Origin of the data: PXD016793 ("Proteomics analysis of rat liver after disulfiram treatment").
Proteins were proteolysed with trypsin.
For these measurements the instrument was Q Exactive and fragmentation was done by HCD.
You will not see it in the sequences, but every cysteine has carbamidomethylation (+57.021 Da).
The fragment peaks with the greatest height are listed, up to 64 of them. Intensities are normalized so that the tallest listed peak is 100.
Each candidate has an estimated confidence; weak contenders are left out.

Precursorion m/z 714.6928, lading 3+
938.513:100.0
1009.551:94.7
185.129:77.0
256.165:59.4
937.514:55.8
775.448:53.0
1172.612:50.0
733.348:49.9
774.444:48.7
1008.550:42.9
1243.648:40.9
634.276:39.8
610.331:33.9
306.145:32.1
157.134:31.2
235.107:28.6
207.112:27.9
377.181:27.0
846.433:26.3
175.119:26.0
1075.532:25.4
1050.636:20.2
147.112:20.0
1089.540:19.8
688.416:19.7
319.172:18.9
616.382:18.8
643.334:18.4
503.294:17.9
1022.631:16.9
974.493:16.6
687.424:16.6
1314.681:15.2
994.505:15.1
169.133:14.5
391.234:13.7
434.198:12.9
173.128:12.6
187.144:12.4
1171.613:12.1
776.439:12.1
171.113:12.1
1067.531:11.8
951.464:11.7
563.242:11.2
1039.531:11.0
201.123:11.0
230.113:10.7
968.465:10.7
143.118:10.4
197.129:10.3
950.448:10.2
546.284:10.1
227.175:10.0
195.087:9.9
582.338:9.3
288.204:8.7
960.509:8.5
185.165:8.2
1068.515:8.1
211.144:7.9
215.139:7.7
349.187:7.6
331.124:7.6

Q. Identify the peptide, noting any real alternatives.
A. ERPNLPCTVTQLVAEDGSR (confident, 99%)

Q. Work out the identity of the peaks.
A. y1 (175.119), y3 (319.172), y4 (434.198), y5 (563.242), a5 (582.338), b5 (610.331), y6 (634.276), y7 (733.348), y8 (846.433), b8-H2O (950.448), b8 (968.465), y9 (974.493), a9 (1039.531), b9 (1067.531), y10 (1075.532)
Probably mixed in: IAAYAYSALSQIR, 2+, precursor 713.89. Ions: b2 (185.129), b3 (256.165), y2 (288.204), y4 (503.294), y5 (616.382), y7 (774.444), y8 (937.514), y9 (1008.550), y10 (1171.613)